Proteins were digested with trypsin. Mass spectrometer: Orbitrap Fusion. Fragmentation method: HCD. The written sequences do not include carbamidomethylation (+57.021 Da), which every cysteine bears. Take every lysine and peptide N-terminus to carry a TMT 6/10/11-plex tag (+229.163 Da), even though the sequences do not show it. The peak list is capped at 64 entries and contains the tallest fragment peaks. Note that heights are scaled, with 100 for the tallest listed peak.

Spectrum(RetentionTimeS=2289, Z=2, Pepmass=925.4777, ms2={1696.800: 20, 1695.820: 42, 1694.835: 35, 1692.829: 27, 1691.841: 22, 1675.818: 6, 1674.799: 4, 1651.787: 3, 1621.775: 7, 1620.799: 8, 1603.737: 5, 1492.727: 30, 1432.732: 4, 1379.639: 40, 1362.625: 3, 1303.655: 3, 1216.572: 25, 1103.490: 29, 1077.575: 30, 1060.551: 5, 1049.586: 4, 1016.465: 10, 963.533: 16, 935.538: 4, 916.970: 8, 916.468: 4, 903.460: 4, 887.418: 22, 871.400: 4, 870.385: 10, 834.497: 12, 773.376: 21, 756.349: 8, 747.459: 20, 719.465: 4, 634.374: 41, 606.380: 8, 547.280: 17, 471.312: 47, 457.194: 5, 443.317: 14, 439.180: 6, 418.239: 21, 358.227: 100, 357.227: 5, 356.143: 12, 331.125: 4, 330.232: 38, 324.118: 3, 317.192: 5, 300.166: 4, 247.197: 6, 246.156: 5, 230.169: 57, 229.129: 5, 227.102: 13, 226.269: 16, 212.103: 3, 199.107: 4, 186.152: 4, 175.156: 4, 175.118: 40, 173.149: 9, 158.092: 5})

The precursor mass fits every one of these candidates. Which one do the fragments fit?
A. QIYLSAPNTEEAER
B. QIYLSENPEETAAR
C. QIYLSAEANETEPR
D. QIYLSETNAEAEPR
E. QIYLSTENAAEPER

B, i.e. QIYLSENPEETAAR. The b and y ion matches total 12 for A, 21 for B, 12 for C, 14 for D and 13 for E.

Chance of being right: 0.99
Explained peaks: 175.118 y1; 246.156 y2; 317.192 y3; 418.239 y4; 547.280 y5; 773.376 y7; 887.418 y8; 1016.465 y9; 1103.490 y10; 1216.572 y11; 1379.639 y12; 1492.727 y13; 358.227 b1; 471.312 b2; 634.374 b3; 747.459 b4; 834.497 b5; 963.533 b6; 1077.575 b7; 1303.655 b9; 1675.818 b13; 158.092 y1-NH3; 229.129 y2-NH3; 300.166 y3-NH3; 756.349 y7-NH3; 870.385 y8-NH3; 1362.625 y12-NH3; 1060.551 b7-NH3; 330.232 a1; 443.317 a2; 606.380 a3; 719.465 a4; 935.538 a6; 1049.586 a7; 916.468 precursor-H2O++; 916.970 precursor-NH3++; 199.107 internal-PE-CO; 212.103 internal-NP; 227.102 internal-PE; 331.125 internal-SEN; 356.143 internal-PEE; 457.194 internal-PEET; 230.169 cleaved tag